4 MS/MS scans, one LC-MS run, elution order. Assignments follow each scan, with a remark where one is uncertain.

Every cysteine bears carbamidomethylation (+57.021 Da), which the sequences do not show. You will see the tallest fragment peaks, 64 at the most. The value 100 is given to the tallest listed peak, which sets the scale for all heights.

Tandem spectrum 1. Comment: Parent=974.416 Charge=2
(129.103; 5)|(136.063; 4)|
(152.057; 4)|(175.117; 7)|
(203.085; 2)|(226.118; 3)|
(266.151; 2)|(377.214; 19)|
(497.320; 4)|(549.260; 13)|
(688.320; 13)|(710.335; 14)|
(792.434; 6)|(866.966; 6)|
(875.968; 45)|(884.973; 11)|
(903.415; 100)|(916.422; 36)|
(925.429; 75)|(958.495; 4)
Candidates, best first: not identified

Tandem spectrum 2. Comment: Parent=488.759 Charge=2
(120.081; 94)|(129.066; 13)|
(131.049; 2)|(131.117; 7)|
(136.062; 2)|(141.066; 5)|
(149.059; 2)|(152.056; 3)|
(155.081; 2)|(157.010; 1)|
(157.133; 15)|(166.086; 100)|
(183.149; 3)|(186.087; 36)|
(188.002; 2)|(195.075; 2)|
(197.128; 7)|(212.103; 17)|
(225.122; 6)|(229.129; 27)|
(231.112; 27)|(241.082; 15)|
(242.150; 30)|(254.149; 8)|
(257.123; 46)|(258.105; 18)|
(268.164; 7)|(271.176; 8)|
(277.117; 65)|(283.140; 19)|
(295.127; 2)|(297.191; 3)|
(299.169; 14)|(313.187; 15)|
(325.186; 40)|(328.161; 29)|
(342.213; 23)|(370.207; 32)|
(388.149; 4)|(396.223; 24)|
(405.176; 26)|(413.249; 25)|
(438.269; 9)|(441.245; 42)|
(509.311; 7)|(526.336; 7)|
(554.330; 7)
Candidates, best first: unidentified

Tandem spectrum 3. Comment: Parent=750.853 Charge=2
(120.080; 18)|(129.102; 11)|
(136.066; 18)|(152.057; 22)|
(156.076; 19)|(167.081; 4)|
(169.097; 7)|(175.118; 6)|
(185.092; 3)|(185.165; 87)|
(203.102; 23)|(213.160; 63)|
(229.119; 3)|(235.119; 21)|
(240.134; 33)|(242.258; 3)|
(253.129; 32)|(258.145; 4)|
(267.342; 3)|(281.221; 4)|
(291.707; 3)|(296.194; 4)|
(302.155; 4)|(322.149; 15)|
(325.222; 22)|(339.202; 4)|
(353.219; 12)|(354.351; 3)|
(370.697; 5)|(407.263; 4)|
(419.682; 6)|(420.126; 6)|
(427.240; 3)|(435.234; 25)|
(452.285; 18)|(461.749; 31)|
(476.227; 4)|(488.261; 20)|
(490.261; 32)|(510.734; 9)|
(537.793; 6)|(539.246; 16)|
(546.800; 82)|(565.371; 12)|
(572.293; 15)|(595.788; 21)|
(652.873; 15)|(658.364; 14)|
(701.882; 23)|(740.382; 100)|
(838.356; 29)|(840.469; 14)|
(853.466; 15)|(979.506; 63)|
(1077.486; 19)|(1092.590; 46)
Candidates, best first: unassigned

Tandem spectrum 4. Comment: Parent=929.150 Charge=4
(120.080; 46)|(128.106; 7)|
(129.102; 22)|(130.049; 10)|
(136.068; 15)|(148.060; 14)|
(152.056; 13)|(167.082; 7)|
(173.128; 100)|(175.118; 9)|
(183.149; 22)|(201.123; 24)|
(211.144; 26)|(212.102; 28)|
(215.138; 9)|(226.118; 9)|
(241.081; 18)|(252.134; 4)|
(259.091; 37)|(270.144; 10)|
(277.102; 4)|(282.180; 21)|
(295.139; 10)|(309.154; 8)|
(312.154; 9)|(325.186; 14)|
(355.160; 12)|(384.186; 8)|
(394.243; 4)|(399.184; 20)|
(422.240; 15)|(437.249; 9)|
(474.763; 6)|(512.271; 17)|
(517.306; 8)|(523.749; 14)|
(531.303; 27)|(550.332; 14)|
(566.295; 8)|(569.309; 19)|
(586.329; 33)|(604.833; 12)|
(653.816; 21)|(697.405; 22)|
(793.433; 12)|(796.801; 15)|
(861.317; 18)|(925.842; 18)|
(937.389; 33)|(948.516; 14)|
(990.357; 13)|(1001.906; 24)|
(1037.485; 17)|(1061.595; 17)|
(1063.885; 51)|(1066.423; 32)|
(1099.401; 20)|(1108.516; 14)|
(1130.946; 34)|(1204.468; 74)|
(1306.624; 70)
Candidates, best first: unknown

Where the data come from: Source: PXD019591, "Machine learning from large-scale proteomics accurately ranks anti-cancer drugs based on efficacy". Material from Homo sapiens was analysed. Sample conditions: material: cancer cell line. Cleavage enzyme: trypsin. Spectra were acquired on Q Exactive Plus.